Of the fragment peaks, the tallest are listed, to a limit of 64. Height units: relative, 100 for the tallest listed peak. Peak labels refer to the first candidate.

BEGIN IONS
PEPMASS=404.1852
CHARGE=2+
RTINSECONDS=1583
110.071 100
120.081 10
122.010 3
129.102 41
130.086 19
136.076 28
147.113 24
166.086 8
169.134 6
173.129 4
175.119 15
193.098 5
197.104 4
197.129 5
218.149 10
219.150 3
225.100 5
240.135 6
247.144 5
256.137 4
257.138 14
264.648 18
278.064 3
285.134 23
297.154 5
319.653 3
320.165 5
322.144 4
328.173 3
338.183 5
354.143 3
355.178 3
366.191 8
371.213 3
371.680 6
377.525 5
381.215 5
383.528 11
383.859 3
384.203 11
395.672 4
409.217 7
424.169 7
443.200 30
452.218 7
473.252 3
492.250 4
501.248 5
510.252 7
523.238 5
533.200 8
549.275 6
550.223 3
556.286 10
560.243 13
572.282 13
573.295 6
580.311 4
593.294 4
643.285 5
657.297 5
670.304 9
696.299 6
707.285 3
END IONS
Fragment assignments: 147.113: y_1, 218.149: y_2, 533.200: b_4, 129.102: y_1-H2O, 130.086: y_1-NH3, 395.672: precursor-NH3++
Suggested sequence: (+42.01)-M(+15.99)SQQGAK (prob. 90%)
Chemical formula: C31H54N10O13S
Precursor mass error: -4.2 ppm
Cleavages seen: 3 of 6
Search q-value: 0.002
From protein: Cysteine-rich C-terminal 1 (Crct1, D3ZGI6)
Position in protein: 1-7
Organism: Rattus norvegicus
Probable second peptide in the scan: GRNDLM(+15.99)EYAK [z=3] - 328.173: b_3, 381.215: y_3, 443.200: b_4, 510.252: y_4, 556.286: b_5

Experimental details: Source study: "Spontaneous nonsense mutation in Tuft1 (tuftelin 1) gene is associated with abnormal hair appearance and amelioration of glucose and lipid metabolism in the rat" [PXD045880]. In terms of species, the sample is from Rattus norvegicus. The sample: strain: BXH6 recombinant inbred; material: liver; genotype: Tuft1 nonsense mutant. The digesting enzyme was trypsin. Instrument: Orbitrap Exploris 480, HCD.